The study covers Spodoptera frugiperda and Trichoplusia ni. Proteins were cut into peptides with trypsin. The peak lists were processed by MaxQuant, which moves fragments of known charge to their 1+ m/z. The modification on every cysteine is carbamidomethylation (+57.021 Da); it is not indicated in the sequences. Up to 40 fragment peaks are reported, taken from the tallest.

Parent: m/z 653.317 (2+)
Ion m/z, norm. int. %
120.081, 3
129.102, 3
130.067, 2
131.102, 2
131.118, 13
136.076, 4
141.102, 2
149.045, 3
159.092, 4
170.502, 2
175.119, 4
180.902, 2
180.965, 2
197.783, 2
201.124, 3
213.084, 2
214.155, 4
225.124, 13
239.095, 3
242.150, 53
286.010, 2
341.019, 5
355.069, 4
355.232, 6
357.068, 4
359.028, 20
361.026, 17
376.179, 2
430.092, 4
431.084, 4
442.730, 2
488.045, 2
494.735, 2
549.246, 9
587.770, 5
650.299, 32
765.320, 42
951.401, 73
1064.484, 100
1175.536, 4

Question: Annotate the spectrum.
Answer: y1 +R (175.119), y5 (549.246), y6 +T (650.299), y7 +D (765.320), y8 +W (951.401), y9 +L (1064.484), b2 +LQ (242.150), b3 +L (355.232), y10-H2O^2 (587.770), b2-NH3 (225.124), a2 (214.155), imm(W) (159.092)

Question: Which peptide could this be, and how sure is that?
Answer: LQLWDTGGMER (confidence 0.99)

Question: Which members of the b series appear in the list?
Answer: b2 and b3.